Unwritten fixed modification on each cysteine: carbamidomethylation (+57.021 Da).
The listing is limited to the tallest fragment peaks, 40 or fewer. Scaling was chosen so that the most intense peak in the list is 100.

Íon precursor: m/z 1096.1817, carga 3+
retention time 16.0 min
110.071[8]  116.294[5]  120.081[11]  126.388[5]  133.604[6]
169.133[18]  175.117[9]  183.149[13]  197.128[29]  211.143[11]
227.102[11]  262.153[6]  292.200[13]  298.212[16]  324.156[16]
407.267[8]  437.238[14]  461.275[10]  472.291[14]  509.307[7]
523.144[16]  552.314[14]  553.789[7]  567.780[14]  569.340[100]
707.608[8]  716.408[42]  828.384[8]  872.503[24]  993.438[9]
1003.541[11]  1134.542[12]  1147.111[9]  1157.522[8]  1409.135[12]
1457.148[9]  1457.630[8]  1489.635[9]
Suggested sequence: VPLPPELVEQFGHMQCNCM(ox)MGVFPPISR - 50% or VPLPPELVEQFGHM(ox)QCNCMMGVFPPISR - 35% or none of these - 15%
Same sequence; the site is what is uncertain.
Neutral mass: 3285.523 Da
Peak annotations (best match): y(5) (569.340), y(6) (716.408), b(2) (197.128), y(8) (872.503), a(2) (169.133), PPE internal (324.156), y(5)-NH3 (552.314), LPPE internal (437.238), y(4) (472.291), PL-CO internal (183.149), b(3)-H2O (292.200), y(9) (1003.541), imm(F) (120.081), PL internal (211.143), PE internal (227.102), y(1) (175.117), b(4) (407.267), imm(H) (110.071), y(2) (262.153)

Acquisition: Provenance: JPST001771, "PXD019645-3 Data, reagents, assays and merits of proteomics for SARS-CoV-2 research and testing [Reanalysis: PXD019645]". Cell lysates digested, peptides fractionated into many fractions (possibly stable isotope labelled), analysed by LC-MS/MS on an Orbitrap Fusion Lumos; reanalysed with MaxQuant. Recorded for this sample: material: cells. Peptides were produced with trypsin as the protease. The peptides were measured on Orbitrap Fusion Lumos.